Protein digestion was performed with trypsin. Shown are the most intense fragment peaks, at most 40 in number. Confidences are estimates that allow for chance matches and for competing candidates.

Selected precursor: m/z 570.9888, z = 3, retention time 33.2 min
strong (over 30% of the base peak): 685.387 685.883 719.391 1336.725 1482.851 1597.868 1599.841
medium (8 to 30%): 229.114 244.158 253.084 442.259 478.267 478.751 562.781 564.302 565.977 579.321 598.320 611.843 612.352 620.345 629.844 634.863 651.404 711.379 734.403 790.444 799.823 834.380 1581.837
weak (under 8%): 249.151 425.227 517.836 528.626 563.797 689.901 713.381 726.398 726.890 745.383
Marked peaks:
| m/z | ion |
|---|---|
| 1597.868 | y14 |
| 1482.851 | y13 |
| 685.883 | y12^2+ 13C |
| 685.387 | y12^2+ |
| 598.320 | y5-H2O |
| 229.114 | b2 |
| 734.403 | b13^2+ |
| 634.863 | y11^2+ |
| 790.444 | y14-H2O^2+ |
| 713.381 | y6 |
Ranking: {"IDITINLSKPEKDPK": 0.75, "LDITINLSKPEKDPK": 0.15}
Leucine and isoleucine cannot be told apart here.
Measured neutral mass: 1709.945 Da